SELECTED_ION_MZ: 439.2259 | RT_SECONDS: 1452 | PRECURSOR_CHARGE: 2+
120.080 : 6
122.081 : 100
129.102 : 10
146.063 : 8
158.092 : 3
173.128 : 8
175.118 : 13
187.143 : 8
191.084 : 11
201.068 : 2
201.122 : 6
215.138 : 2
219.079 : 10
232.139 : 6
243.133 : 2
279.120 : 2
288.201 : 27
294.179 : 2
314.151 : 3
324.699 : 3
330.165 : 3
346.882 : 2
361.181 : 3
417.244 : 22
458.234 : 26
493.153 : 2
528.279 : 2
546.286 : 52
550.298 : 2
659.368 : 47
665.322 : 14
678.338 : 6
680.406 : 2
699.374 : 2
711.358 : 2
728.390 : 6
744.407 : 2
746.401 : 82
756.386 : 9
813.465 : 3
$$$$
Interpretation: MSIEELR (99%)
Calculated mass: 876.4375 Da | Intensity explained: 58% | Cleavages seen: 6 of 6 | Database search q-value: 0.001 | Protein match: Trichohyalin-plectin-homology domain-containing protein (SS50377_12923, V6LTF1) | Taxon: Spironucleus salmonicida | Precursor neutral mass: 876.437 Da | Order not fixed by the main ion series: none
Matched peaks:
y1-NH3	158.09
internal-SI-CO	173.13
y1	175.12
a2	191.08
b2-H2O	201.07
internal-SI	201.12
internal-IE-CO	215.14
b2	219.08
internal-IE	243.13
y2	288.20
b3-H2O	314.15
internal-SIE	330.17
y3	417.24
y4-H2O	528.28
y4	546.29
y5	659.37
y6-H2O	728.39
y6	746.40

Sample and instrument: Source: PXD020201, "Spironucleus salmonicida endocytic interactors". In terms of species, the sample is from Spironucleus salmonicida. The study looks at the endocytic system of Giardia lamblia and related metamonads, including clathrin heavy chain (CHC) and light chain across lineages. For Spironucleus salmonicida, HA-tagged CHC interactors were identified by native (non-cross-linked) co-immunoprecipitation, with co-IPs from non-transgenic wild-type parasites as controls. Sample conditions: extract: native anti-HA co-immunoprecipitation eluate. Peptides were produced with trypsin as the protease. Mass spectrometer: Orbitrap Fusion Lumos.